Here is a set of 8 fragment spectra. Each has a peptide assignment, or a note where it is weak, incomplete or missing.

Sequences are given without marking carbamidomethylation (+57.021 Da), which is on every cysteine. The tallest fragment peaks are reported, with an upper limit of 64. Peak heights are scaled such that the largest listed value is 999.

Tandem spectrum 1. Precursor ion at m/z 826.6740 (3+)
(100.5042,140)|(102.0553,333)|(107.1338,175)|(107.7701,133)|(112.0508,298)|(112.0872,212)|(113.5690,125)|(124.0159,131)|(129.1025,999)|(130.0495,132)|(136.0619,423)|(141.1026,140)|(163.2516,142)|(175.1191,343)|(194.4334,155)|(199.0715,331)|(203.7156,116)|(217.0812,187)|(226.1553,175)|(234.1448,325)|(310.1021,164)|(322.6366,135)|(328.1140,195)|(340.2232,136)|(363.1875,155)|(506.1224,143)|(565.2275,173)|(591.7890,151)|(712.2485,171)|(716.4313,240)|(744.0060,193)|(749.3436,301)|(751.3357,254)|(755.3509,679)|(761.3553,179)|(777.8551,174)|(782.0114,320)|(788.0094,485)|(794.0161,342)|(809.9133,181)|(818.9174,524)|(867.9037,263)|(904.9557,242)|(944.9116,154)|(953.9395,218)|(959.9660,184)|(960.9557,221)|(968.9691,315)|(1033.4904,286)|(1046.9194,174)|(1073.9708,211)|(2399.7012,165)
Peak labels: -
Rank 1: no reliable match

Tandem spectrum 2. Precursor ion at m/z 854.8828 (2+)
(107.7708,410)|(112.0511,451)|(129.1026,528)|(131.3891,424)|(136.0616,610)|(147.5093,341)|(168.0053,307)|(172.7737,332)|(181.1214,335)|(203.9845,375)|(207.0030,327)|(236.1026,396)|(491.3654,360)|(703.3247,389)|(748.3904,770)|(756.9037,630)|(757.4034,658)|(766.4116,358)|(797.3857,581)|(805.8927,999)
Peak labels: -
Rank 1: no confident match

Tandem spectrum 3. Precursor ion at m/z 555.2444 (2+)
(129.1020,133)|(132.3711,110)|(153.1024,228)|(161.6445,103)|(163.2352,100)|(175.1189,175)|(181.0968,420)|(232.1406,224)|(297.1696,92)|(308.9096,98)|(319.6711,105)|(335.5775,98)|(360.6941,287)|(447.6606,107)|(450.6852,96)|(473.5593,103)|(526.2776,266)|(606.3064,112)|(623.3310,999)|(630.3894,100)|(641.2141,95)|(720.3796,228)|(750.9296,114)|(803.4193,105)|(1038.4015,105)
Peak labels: -
Rank 1: none found

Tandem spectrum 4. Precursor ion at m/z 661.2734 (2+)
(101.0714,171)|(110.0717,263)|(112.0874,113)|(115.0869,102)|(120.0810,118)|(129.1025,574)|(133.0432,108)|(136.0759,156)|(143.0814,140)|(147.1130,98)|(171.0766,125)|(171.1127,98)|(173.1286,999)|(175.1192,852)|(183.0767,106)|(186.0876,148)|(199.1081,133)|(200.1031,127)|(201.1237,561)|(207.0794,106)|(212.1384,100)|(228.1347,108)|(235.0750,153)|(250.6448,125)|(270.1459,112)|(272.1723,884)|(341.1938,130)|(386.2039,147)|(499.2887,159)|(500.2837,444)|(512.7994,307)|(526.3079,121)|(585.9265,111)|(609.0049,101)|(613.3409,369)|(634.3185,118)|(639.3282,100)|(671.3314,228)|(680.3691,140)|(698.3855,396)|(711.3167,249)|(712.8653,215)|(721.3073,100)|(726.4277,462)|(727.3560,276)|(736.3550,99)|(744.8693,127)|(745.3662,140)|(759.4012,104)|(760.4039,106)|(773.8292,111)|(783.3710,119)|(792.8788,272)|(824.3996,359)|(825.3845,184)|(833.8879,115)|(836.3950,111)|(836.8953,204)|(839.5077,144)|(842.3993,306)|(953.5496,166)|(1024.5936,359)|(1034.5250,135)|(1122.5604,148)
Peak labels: -
Rank 1: no peptide assigned

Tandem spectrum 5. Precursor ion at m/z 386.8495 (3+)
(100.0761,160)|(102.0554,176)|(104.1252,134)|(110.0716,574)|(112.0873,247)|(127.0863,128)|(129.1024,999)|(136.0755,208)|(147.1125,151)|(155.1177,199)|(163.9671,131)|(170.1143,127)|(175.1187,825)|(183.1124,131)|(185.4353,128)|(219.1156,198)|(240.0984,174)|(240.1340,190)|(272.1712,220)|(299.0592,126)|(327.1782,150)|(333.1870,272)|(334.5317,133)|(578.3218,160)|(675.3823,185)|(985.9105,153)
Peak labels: -
Rank 1: unassigned

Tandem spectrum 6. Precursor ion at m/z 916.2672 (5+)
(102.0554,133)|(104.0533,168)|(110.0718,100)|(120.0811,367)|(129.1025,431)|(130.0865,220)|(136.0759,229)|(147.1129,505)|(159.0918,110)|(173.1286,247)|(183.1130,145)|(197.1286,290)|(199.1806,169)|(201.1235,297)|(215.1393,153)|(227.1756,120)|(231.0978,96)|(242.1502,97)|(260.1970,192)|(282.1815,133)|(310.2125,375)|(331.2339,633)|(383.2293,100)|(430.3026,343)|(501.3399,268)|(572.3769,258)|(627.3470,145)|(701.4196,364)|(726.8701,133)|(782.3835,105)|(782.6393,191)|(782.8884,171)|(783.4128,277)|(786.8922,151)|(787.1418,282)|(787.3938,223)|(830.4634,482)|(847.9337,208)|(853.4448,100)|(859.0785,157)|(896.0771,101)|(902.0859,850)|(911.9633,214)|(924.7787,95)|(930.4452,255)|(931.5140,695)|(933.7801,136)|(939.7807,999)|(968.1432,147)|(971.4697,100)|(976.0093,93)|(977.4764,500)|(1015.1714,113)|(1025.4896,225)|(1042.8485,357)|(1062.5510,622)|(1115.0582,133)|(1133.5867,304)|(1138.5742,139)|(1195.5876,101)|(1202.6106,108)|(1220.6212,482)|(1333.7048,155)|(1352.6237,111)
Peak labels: -
Rank 1: no confident match

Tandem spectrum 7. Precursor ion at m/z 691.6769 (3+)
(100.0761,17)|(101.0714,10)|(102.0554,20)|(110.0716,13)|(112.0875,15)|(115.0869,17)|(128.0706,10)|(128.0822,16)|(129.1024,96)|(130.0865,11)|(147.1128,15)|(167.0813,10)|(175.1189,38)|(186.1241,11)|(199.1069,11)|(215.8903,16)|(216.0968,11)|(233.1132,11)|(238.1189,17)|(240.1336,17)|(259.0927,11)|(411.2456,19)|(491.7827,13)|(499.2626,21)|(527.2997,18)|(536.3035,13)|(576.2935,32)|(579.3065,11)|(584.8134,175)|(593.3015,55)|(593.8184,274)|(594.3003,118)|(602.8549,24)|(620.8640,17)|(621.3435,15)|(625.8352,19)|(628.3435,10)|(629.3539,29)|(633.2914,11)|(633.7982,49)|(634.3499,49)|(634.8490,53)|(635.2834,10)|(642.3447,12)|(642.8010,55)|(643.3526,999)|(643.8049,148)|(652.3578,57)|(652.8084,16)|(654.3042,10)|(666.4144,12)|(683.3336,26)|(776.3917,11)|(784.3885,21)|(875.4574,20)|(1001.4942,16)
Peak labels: -
Rank 1: no confident match

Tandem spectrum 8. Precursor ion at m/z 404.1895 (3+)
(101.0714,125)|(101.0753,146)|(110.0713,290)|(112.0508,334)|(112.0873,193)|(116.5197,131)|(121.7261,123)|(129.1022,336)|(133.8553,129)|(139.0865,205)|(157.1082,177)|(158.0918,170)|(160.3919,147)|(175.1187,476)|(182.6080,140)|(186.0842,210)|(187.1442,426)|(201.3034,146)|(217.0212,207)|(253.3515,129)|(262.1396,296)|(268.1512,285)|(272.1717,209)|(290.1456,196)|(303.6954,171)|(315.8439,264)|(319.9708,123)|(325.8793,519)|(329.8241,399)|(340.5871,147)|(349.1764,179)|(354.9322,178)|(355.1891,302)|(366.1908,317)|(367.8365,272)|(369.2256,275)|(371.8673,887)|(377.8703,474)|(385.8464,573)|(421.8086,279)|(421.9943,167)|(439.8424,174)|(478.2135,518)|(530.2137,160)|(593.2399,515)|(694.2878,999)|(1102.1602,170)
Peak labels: -
Rank 1: not identified

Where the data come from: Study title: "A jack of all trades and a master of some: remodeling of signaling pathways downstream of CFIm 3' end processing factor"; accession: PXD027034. organism=Homo sapiens. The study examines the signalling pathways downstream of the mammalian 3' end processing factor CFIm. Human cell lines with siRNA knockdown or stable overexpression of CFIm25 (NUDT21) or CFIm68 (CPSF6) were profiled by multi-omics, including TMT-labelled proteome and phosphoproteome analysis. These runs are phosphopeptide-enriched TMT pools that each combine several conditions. Instrument: Q Exactive HF.